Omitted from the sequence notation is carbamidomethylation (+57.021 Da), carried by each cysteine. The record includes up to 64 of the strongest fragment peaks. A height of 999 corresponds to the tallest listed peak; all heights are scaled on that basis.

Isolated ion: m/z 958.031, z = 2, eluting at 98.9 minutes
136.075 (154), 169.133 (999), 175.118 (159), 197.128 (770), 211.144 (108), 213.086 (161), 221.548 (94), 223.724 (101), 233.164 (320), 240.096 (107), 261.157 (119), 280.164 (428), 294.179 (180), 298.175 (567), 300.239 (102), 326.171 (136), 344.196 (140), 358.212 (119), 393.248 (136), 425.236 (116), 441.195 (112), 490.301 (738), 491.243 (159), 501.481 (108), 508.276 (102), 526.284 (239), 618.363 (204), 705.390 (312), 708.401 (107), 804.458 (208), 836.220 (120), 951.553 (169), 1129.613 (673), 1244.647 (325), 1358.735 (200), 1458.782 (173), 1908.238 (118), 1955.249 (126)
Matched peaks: 490.301 [y4+], 1129.613 [y11+], 298.175 [int(PVT)], 280.164 [int(PVT-H2O)], 1244.647 [y12+], 233.164 [a2+], 705.390 [y7+], 526.284 [int(PVTID)], 804.458 [y8+], 618.363 [y6+], 294.179 [y2+], 1458.782 [y14+], 344.196 [int(PVF)], 326.171 [int(IDP)], 393.248 [y3+], 358.212 [b3+], 261.157 [b2+], 425.236 [int(PDIV)], 441.195 [int(IDPD)], 508.276 [y10-NH3++]
Candidate sequences: {"FLPVTIDPDIVSGAPVFK": "confident, 99%"}
Mods: none | Monoisotopic mass: 1914.0503 Da | Explained intensity: 58% | Cleavages seen: 11 of 17 | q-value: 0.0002 | Source protein: DUF433 domain-containing protein (NITMOv2_3734, A0A0K2GGN7) | Residues: 12-29 | Protein's organism: Nitrospira moscoviensis

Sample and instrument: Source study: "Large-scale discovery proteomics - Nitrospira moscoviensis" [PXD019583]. Sample from Nitrospira moscoviensis. Peptides were produced with trypsin as the protease. The mass spectrometer used for acquisition was Q Exactive.